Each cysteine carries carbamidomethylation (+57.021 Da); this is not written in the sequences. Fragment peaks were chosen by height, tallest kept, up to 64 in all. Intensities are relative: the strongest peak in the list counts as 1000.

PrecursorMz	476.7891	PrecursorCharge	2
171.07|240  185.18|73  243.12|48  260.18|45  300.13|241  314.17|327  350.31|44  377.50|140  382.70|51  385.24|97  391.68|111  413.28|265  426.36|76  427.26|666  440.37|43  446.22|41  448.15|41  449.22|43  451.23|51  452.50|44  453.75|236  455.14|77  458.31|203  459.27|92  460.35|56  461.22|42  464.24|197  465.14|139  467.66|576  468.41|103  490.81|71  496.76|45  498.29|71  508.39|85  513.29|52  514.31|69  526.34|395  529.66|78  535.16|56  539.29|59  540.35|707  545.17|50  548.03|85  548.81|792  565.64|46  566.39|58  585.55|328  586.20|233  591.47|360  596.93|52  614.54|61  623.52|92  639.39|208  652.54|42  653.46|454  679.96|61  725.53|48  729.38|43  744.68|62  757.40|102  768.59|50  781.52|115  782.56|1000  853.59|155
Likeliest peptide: VAELLLER[Label:13C(6)15N(4)]
Estimated confidence: firm
Theoretical neutral mass: 951.5629 Da; Precursor error: +0.8 ppm; Intensity explained: 54%; Cleavages seen: 7 of 7; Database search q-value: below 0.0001; Protein match: Transcription termination factor Rho (rho, A0A0H3KHZ8); Stretches of unproven order: none
Fragment annotation: {"171.07": "b2", "185.18": "y1", "300.13": "b3", "314.17": "y2", "385.24": "a4", "391.68": "y6^2+", "413.28": "b4", "427.26": "y3", "467.66": "prec-H2O^2+", "498.29": "a5", "508.39": "b5-H2O", "526.34": "b5", "540.35": "y4", "639.39": "b6", "653.46": "y5", "768.59": "b7", "782.56": "y6", "853.59": "y7"}

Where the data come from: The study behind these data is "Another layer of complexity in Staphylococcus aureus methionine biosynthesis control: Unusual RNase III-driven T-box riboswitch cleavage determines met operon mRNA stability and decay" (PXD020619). The sample comes from Staphylococcus aureus subsp. aureus str. Newman. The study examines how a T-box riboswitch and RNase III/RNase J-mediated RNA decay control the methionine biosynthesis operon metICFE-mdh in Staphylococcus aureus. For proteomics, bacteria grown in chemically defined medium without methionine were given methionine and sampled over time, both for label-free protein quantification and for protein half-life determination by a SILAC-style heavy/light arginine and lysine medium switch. The digesting enzyme was trypsin. These are CID spectra. Fragment m/z values are accurate only to about 0.5.